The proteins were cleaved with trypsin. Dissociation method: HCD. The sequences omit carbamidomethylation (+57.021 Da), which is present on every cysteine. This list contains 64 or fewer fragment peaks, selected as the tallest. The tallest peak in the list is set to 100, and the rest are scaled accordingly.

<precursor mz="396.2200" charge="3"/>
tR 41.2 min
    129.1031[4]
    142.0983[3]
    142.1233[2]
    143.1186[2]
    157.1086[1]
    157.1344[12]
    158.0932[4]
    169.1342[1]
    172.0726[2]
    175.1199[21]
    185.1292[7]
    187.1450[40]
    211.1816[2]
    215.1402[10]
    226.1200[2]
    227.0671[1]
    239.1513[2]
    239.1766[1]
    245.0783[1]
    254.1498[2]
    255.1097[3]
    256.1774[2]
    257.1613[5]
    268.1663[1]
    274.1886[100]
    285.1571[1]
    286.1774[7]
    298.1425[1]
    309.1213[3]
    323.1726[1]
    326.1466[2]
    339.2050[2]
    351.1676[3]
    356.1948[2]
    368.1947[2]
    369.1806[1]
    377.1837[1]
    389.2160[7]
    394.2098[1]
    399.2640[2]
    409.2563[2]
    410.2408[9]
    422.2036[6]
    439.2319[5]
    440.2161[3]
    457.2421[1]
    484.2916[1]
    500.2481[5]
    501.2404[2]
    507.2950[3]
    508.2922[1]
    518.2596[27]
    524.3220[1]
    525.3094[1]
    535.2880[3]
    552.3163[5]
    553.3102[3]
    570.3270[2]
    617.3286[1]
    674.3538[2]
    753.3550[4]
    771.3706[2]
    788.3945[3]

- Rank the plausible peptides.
  TIALNGVEDVR
Confidence: 0.99

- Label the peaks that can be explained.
  175.1199 (y(1) +R) | 274.1886 (y(2) +V) | 389.2160 (y(3) +D) | 518.2596 (y(4) +E) | 617.3286 (y(5) +V) | 674.3538 (y(6) +G) | 788.3945 (y(7) +N) | 215.1402 (b(2) +TI) | 286.1774 (b(3) +A) | 399.2640 (b(4) +L) | 570.3270 (b(6) +NG) | 157.1086 (y(1)-H2O) | 158.0932 (y(1)-NH3) | 256.1774 (y(2)-H2O) | 257.1613 (y(2)-NH3) | 500.2481 (y(4)-H2O) | 771.3706 (y(7)-NH3) | 268.1663 (b(3)-H2O) | 552.3163 (b(6)-H2O) | 187.1450 (a(2)) | 157.1344 (internal-IA-CO) | 172.0726 (internal-NG) | 185.1292 (internal-IA) | 227.0671 (internal-ED-H2O) | 245.0783 (internal-ED) | 285.1571 (internal-LNG) | 356.1948 (internal-ALNG)

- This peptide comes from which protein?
  Mitochondrial import inner membrane translocase subunit TIM50 (TIMM50, Q3ZCQ8), residues 285 to 295.